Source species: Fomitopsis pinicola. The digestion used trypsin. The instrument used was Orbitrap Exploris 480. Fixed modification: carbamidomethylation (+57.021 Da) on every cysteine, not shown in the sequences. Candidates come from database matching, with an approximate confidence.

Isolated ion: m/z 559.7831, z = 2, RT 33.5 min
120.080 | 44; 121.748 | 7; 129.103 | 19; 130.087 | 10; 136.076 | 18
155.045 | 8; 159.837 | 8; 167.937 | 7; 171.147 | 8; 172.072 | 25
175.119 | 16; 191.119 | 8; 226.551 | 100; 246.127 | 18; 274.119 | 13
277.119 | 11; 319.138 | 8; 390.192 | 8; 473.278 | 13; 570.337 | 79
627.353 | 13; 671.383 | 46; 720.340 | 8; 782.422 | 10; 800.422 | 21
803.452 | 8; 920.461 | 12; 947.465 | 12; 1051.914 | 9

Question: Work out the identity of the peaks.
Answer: 120.080 -> imm F, 155.045 -> b2-NH3, 172.072 -> b2, 175.119 -> y1, 277.119 -> int. FE, 319.138 -> b3, 473.278 -> y4, 570.337 -> y5, 671.383 -> y6, 782.422 -> y7-H2O, 800.422 -> y7

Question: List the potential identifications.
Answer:
- GNFETPGQLR (99%)

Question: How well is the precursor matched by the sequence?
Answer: The mass error is 0.0 ppm, as the calculated m/z is 559.7831.